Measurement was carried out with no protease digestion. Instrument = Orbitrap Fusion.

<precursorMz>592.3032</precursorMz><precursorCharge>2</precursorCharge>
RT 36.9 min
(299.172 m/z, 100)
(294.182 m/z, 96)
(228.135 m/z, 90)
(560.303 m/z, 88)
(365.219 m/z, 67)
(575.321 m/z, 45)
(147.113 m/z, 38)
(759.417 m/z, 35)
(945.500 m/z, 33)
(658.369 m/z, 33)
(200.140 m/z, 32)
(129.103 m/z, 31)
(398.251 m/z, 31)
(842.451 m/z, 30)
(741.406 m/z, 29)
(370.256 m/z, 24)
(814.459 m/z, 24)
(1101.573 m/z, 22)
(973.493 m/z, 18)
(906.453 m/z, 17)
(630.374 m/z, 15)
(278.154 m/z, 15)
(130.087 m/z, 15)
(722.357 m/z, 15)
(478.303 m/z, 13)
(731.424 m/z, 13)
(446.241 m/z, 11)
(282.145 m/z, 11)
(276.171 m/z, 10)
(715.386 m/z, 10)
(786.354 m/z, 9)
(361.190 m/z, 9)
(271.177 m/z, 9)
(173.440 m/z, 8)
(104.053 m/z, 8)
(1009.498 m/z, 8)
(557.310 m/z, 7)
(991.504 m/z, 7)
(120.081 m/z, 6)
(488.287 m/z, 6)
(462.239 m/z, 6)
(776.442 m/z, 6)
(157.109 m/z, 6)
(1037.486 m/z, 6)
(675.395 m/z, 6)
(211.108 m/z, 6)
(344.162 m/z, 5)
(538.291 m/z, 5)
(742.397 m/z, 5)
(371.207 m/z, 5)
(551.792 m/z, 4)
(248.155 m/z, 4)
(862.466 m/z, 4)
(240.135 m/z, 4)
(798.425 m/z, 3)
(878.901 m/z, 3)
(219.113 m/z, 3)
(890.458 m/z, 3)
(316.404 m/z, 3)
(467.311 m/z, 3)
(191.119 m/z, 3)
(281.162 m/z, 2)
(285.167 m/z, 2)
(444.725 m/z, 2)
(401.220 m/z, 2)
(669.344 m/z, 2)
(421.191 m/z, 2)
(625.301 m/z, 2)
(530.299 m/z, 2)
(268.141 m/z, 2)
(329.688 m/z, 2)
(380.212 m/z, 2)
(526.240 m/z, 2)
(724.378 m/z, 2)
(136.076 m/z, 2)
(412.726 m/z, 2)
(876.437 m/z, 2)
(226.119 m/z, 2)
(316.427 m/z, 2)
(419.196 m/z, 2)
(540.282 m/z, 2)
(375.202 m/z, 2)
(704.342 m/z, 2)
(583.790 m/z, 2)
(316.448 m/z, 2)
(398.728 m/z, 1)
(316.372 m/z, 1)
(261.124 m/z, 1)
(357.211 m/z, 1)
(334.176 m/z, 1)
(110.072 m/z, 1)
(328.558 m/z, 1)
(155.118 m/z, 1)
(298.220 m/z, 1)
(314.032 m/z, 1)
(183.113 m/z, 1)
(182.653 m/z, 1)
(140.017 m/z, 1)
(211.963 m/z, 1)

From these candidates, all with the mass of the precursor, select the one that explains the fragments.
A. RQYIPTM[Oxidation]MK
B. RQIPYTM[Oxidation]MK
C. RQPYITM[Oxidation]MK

(B)

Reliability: 99%
Peak annotations: 560.30 is precursor-CH4SO++; 147.11 is y1+; 759.42 is b6+; 658.37 is b5+; 129.10 is y1-H2O+; 398.25 is b3+; 842.45 is b7-CH4SO+; 741.41 is b6-H2O+; 370.26 is a3+; 973.49 is b8-CH4SO+; 906.45 is b7+; 630.37 is a5+; 278.15 is y2+; 130.09 is y1-NH3+; 722.36 is y6-CH4SO+; 731.42 is a6+; 786.35 is y6+; 361.19 is y3-CH4SO+; 104.05 is imm(M); 1009.50 is a8+; 462.24 is y4-CH4SO+; 1037.49 is b8+; 742.40 is b6-NH3+; 371.21 is b6-H2O++; 248.16 is b4++; 285.17 is b2+; 444.73 is b7-H2O++; 625.30 is y5-CH4SO+; 268.14 is b2-NH3+; 329.69 is b5++; 380.21 is b6++; 526.24 is y4+; 136.08 is imm(Y); 583.79 is precursor-NH3++